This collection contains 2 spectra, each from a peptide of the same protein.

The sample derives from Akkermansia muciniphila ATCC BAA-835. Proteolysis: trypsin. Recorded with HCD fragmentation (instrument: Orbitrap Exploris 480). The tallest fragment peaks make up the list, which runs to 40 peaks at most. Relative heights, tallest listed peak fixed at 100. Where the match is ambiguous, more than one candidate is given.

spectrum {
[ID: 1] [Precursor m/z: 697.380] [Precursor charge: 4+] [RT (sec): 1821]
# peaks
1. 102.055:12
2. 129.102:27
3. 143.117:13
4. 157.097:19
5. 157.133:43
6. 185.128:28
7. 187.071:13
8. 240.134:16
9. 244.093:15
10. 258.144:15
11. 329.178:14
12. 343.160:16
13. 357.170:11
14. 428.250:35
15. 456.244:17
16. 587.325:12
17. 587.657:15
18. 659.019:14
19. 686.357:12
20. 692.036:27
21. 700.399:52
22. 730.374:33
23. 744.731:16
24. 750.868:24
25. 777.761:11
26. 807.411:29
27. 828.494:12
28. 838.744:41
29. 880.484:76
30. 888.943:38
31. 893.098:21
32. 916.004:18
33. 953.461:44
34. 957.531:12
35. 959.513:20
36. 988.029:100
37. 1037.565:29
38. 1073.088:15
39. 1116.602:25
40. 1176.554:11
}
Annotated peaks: y6 = 700.399; y7 = 828.494; y8 = 957.531; y15^2 = 880.484; y15^3 = 587.325; y16^2 = 916.004; y17^2 = 959.513; y18^2 = 988.029; y18^3 = 659.019; y19^2 = 1037.565; y19^3 = 692.036; y20^2 = 1073.088; y21^2 = 1116.602; y21^3 = 744.731; y22^3 = 777.761; b2 = 157.097; b4 = 343.160; b5 = 456.244; a2 = 129.102; a3 = 258.144; a5 = 428.250; int(GE) = 187.071; int(GEG) = 244.093; immonium E = 102.055; y15^3 isotope = 587.657
Sequences that fit:
* VGEGIVSAVGSAPSYKDVLEKPEVISR, secure, 99%

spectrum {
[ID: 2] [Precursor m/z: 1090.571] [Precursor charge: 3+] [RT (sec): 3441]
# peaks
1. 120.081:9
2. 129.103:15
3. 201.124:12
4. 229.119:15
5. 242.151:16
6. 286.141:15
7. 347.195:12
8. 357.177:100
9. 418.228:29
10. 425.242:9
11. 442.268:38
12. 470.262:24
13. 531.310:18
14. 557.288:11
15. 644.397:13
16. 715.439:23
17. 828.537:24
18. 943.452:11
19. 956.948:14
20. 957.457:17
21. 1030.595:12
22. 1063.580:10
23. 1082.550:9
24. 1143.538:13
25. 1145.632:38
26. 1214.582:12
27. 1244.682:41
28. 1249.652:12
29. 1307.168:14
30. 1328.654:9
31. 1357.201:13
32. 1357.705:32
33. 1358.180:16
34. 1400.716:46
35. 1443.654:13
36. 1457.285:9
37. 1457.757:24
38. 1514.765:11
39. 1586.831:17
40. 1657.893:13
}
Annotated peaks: y3 = 347.195; y4 = 418.228; y5 = 531.310; y6 = 644.397; y7 = 715.439; y10 = 1030.595; y11 = 1145.632; y12 = 1244.682; y16 = 1586.831; y17 = 1657.893; y21^2 = 1063.580; y26^2 = 1357.201; y27^2 = 1400.716; y29^2 = 1514.765; b3 = 242.151; b4 = 357.177; b5 = 470.262; b6 = 557.288; b19^2 = 956.948; y1-18 = 129.103; a5 = 442.268; int(IS) = 201.124; int(LD) = 229.119; int(GLD) = 286.141; immonium F = 120.081; b19^2 isotope = 957.457; y26^2 isotope = 1357.705
Sequences that fit:
* AGLDISTDELEAHFLAGGDIVDCVLALIAAEK, probable, 90%

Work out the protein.
Flotillin-like protein FloA (floA, B2UQ16).

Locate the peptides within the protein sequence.
AGLDISTDELEAHFLAGGDIVDCVLALIAAEK (79-110), VGEGIVSAVGSAPSYKDVLEKPEVISR (197-223).

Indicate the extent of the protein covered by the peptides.
Residues covered: 59; residues in the protein: 349; coverage: 17%.